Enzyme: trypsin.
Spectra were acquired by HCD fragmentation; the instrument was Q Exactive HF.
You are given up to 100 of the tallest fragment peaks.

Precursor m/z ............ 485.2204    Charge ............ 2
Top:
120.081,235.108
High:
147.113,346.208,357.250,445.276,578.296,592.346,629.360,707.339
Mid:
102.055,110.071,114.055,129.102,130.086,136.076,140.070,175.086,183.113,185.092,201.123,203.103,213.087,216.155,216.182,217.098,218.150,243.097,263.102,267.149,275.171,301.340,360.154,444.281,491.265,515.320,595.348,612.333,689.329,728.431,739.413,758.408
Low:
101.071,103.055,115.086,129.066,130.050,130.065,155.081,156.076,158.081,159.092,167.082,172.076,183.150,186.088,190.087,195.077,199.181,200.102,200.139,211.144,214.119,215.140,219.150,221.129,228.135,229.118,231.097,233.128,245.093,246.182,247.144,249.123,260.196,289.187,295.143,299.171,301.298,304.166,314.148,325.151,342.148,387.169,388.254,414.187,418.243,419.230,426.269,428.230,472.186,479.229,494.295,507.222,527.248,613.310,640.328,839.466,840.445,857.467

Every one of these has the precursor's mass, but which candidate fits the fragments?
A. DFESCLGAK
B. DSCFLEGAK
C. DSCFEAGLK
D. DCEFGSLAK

Answer: A

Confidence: 0.99
Peak annotations: Imm-F at 120.081, a2 at 235.108, y7 at 707.339, y1 at 147.113, y6 at 578.296, Imm-E at 102.055, y1-H2O at 129.102, y2 at 218.150, y3 at 275.171, y1-NH3 at 130.086, y7-H2O at 689.329, y2-NH3 at 201.123, b2 at 263.102, y5 at 491.265, b2-H2O at 245.093, y4 at 388.254, y2-H2O at 200.139, y2 M+1 at 219.150